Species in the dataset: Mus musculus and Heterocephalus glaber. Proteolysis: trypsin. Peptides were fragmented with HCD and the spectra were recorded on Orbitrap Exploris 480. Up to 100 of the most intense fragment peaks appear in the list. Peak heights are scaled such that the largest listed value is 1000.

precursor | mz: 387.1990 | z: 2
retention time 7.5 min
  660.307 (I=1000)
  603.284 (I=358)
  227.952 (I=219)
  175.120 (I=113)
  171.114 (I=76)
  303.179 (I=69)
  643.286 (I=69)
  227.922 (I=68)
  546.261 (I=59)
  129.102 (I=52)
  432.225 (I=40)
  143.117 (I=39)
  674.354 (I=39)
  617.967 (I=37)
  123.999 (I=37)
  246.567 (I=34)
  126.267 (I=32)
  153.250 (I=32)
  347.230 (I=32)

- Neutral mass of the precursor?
  Multiplying (m/z − 1.00728) by 2 gives a neutral mass of 772.383 Da.

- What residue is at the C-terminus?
  Arginine [R].

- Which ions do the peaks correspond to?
  175.120: y1
303.179: y3
546.261: y5
603.284: y6
660.307: y7
171.114: b2
643.286: y7-NH3
143.117: a2

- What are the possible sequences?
  LGGDQGAR
Assignment confidence: confident, 99%

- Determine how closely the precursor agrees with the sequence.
  Computed m/z 387.1987, giving +0.9 ppm error.

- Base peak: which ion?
  The signal at m/z 660.307 is annotated y7: the last 7 residues (GGDQGAR), charge 1+.

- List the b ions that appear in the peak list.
  b2.

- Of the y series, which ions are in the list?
  y1, y3, y5, y6 and y7.